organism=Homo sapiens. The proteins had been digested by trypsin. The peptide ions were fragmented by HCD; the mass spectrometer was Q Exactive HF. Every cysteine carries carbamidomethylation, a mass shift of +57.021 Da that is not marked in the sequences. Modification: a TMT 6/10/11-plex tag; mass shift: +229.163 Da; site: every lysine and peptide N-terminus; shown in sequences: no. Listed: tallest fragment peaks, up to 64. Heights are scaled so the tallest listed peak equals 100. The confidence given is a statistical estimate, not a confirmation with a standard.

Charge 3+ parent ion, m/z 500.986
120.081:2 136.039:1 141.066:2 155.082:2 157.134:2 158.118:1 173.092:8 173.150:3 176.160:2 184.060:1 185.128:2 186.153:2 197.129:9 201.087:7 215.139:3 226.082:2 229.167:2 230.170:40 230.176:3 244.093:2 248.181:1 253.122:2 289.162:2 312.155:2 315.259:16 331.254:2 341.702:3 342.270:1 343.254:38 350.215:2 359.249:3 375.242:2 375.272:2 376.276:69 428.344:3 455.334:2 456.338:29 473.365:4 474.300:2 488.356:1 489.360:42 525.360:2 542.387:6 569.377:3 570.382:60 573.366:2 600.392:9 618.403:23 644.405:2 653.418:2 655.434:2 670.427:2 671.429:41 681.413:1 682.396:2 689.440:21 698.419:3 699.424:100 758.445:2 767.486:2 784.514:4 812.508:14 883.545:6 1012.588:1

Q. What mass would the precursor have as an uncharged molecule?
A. 1499.936 Da; that is (m/z − 1.00728) times 3.

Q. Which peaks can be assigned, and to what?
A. 699.424 [b4]; 376.276 [y1]; 570.382 [b3]; 489.360 [y2]; 671.429 [y4-H2O]; 230.170 [whole tag]; 343.254 [b1]; 456.338 [b2]; 618.403 [y3]; 689.440 [y4]; 315.259 [a1]; 812.508 [b5]; 600.392 [y3-H2O]; 173.092 [AE-CO internal]; 201.087 [AE internal]; 542.387 [a3]; 883.545 [b6]; 784.514 [y5-H2O]; 359.249 [y1-NH3]; 428.344 [a2]; 226.082 [NE-H2O internal]; 157.134 [LA-CO internal]; 682.396 [b4-NH3]; 185.128 [LA internal]; 244.093 [NE internal]; 1012.588 [b7]; 681.413 [b4-H2O]

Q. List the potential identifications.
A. ILNELAELK
Reliability: high

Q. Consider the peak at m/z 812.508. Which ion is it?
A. The peak at m/z 812.508 is b5: the first 5 residues (ILNEL), charge 1+.

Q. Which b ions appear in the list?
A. b1, b2, b3, b4, b5, b6 and b7.